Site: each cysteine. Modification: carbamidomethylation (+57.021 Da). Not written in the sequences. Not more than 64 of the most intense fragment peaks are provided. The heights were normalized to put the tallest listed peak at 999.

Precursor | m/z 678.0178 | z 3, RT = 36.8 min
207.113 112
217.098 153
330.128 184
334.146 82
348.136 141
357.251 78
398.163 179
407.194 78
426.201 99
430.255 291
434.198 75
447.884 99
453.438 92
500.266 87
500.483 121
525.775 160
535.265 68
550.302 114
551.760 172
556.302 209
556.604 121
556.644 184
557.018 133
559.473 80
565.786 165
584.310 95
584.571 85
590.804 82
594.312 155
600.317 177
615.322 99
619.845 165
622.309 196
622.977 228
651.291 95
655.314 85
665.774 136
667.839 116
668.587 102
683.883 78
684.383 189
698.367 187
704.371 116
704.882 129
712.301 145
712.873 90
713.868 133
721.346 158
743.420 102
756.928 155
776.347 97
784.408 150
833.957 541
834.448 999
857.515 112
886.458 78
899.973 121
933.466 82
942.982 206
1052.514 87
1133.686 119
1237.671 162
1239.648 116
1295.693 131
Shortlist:
#1 FSMPGFKGQGPDVNVNLPK [60%]
What each peak is:
357.251	y3
1237.671	y12
833.957	y16++
556.302	y16+++
942.982	y18++
217.098	b2-H2O
348.136	b3-H2O
207.113	a2

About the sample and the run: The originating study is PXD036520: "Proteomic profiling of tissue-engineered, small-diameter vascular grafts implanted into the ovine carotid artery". The origin of the sample is Ovis aries. The proteins underwent trypsin digestion. Instrument | timsTOF Pro.